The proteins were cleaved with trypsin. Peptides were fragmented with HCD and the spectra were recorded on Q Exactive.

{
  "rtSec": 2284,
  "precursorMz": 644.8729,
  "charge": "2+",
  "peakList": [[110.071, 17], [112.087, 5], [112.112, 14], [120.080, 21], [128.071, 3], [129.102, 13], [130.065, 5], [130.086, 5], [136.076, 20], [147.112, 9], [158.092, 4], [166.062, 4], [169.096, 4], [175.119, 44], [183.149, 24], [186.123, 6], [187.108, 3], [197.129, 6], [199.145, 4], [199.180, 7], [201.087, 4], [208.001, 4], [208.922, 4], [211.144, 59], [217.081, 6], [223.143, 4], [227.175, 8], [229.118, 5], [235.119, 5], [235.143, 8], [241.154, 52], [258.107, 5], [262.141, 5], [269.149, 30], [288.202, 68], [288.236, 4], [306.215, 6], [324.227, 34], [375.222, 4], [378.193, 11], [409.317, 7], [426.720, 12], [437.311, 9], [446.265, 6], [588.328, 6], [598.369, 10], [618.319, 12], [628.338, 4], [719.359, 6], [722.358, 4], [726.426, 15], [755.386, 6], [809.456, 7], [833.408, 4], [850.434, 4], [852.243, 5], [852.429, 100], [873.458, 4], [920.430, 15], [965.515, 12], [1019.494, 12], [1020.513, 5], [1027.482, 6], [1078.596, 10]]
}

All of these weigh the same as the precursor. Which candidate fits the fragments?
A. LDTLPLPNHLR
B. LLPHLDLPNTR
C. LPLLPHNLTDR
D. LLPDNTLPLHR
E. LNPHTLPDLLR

Choice C, LPLLPHNLTDR. Matched b and y ions: 5 for A, 5 for B, 11 for C, 5 for D and 3 for E.

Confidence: high
Annotation: y7 852.429, b2 211.144, y1 175.119, b3 324.227, a2 183.149, Imm-H 110.071, y8 965.515, y5 618.319, y7²⁺ 426.720, y6²⁺ 378.193, y9 1078.596, b4 437.311, internal-LL 227.175, a4 409.317, internal-LL-CO 199.180, b3-H2O 306.215, y10²⁺ 588.328, internal-TD 217.081, internal-PH 235.119, Imm-R-NH3 112.087, y1-NH3 158.092